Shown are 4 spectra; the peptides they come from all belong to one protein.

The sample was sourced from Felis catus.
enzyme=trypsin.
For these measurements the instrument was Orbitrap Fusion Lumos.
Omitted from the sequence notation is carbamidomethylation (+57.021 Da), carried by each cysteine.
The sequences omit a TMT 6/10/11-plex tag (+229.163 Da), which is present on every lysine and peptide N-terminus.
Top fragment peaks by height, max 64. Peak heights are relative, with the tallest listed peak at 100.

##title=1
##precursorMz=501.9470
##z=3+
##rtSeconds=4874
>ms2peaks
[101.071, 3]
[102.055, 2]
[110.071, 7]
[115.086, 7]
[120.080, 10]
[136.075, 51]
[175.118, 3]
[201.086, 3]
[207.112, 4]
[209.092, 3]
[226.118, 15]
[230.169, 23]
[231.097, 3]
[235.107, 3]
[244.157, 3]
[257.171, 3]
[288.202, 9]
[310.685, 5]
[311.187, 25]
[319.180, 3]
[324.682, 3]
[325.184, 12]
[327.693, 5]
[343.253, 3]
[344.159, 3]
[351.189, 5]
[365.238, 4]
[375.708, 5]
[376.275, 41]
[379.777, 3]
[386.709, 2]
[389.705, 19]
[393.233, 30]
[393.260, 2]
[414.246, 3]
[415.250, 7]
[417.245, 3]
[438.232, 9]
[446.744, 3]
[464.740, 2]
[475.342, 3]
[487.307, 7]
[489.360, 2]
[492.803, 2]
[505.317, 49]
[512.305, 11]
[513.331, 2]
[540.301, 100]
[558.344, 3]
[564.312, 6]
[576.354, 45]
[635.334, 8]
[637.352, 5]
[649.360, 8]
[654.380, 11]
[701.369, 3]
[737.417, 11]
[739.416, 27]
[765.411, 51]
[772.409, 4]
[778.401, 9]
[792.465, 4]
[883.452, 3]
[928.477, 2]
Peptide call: YFPQYAEK, probability 0.99
Identified fragments: 540.301 = b2 | 136.075 = Imm-Y | 765.411 = b4 | 505.317 = y2 | 576.354 = y3 | 376.275 = y1 | 393.233 = b1 | 739.416 = y4 | 230.169 = intact tag | 226.118 = int(PQ) | 512.305 = a2 | 737.417 = a4 | 120.080 = Imm-F | 487.307 = y2-18 | 637.352 = b3 | 365.238 = a1 | 207.112 = int(YA-28) | 101.071 = Imm-Q | 201.086 = int(AE) | 558.344 = y3-18 | 235.107 = int(YA) | 244.157 = y2-18(2+) | 102.055 = Imm-E | 928.477 = b5

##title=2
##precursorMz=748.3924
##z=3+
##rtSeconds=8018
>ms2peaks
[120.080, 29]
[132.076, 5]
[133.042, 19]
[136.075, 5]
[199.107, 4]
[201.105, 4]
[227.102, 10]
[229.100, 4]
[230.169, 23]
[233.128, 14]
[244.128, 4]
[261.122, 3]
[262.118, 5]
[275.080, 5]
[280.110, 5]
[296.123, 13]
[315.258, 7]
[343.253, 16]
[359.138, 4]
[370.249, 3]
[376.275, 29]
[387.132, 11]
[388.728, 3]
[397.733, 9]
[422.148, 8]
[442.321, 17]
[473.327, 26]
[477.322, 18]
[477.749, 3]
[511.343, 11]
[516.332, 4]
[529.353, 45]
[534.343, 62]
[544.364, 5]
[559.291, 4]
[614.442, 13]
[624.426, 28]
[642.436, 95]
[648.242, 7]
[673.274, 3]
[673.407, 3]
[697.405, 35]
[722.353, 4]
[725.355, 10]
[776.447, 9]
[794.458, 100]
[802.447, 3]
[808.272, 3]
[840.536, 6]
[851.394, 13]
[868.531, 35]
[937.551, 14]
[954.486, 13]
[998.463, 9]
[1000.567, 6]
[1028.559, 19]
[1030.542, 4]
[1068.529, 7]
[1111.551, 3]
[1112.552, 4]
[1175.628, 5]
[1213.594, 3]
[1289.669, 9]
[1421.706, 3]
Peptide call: IVSLPECFNCPYGTK, probability 0.99
Identified fragments: 794.458 = y5 | 642.436 = b4 | 534.343 = y3 | 529.353 = b3 | 697.405 = y4 | 868.531 = b6 | 120.080 = Imm-F | 376.275 = y1 | 624.426 = b4-18 | 230.169 = intact tag | 133.042 = Imm-C(cam) | 1028.559 = b7 | 477.322 = y2 | 442.321 = b2 | 343.253 = b1 | 233.128 = int(PY-28) | 614.442 = a4 | 954.486 = y6 | 387.132 = int(PEC) | 511.343 = b3-18 | 227.102 = int(PE) | 397.733 = y5(2+) | 1289.669 = b9 | 776.447 = y5-18 | 422.148 = int(CFN) | 648.242 = int(PECFN) | 315.258 = a1 | 1068.529 = y7 | 840.536 = a6 | 1000.567 = a7 | 275.080 = int(NC) | 262.118 = int(FN) | 136.075 = Imm-Y | 1175.628 = b8 | 516.332 = y3-18 | 199.107 = int(PE-28) | 388.728 = y5-18(2+) | 808.272 = int(PECFNC) | 261.122 = int(PY) | 477.749 = y6(2+)

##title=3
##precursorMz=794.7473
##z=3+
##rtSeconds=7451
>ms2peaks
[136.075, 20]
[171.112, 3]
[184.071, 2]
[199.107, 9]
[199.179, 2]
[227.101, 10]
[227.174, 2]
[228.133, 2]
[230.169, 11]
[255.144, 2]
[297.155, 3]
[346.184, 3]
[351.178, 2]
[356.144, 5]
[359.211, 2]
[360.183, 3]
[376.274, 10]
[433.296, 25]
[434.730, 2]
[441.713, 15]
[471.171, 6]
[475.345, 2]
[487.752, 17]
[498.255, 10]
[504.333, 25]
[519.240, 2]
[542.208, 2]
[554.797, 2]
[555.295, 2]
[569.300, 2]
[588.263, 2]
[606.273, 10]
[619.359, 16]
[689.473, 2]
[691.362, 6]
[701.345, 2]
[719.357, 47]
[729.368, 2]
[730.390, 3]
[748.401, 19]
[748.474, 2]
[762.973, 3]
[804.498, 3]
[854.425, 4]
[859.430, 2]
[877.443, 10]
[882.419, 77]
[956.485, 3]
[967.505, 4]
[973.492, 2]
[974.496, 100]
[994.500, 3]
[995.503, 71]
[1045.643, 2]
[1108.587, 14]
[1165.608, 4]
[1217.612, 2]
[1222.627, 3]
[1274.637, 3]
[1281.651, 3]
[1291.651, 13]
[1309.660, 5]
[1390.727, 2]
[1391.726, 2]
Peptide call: ECSIYLIGGSVPEEDAGK, probability 0.99
Identified fragments: 974.496 = y7 | 882.419 = b5 | 995.503 = b6 | 719.357 = b4 | 504.333 = y3 | 433.296 = y2 | 136.075 = Imm-Y | 748.401 = y5 | 487.752 = y7(2+) | 619.359 = y4 | 1108.587 = b7 | 1291.651 = b10-18 | 230.169 = intact tag | 606.273 = b3 | 376.274 = y1 | 227.101 = int(PE) | 877.443 = y6 | 199.107 = int(PE-28) | 471.171 = int(PEED) | 691.362 = a4 | 356.144 = int(PEE) | 1309.660 = b10 | 1165.608 = b8 | 854.425 = a5 | 967.505 = a6 | 1274.637 = y11 | 1222.627 = b9 | 730.390 = y5-18 | 956.485 = y7-18 | 171.112 = int(IG) | 359.211 = b1 | 1391.726 = b11-18 isotope | 701.345 = b4-18 | 859.430 = y6-18 | 1390.727 = b11-18 | 199.179 = int(LI-28) | 588.263 = b3-18 | 228.133 = int(IGG) | 1217.612 = y10 | 519.240 = b2 | 227.174 = int(LI) | 542.208 = int(PEEDA)

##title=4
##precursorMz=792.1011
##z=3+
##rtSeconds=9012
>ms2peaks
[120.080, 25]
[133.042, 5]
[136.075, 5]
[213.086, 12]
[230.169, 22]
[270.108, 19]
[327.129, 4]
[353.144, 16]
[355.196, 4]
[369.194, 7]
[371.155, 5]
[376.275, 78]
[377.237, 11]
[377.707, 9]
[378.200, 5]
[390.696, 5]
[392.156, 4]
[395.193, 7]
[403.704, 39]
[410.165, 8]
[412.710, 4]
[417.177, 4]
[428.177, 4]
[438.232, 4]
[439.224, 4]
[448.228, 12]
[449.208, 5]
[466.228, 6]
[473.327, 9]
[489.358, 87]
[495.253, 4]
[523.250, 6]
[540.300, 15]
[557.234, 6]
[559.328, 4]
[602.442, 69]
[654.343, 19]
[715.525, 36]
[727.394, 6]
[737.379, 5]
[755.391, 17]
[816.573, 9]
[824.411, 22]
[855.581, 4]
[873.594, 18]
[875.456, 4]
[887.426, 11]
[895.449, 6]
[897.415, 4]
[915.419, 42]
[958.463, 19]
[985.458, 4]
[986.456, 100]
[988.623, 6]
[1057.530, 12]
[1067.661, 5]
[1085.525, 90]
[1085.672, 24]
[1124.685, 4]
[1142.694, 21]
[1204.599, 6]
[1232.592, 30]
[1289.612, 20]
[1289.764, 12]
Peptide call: FYNTCAVFGPDGTLLIK, probability 0.99
Identified fragments: 986.456 = b6 | 1085.525 = b7 | 489.358 = y2 | 376.275 = y1 | 602.442 = y3 | 915.419 = b5 | 715.525 = y4 | 1232.592 = b8 | 120.080 = Imm-F | 1085.672 = y8 | 230.169 = intact tag | 1142.694 = y9 | 1289.612 = b9 | 270.108 = int(GPD) | 958.463 = a6 | 654.343 = b3 | 873.594 = y6 | 755.391 = b4 | 540.300 = b2 | 213.086 = int(PD) | 1057.530 = a7 | 1289.764 = y10 | 887.426 = a5 | 377.237 = b1 | 816.573 = y5 | 988.623 = y7 | 1204.599 = a8 | 727.394 = a4 | 737.379 = b4-18 | 1067.661 = y8-18 | 133.042 = Imm-C(cam) | 371.155 = int(PDGT) | 136.075 = Imm-Y | 327.129 = int(GPDG) | 855.581 = y6-18 | 417.177 = int(FGPD) | 897.415 = b5-18 | 1124.685 = y9-18

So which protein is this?
Omega-amidase NIT2 (NIT2, A0ABI7X7W6).

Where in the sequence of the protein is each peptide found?
IVSLPECFNCPYGTK (45-59), YFPQYAEK (60-67), ECSIYLIGGSVPEEDAGK (82-99), FYNTCAVFGPDGTLLIK (100-116).

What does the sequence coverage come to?
The covered part amounts to 58 of 290 residues (20%).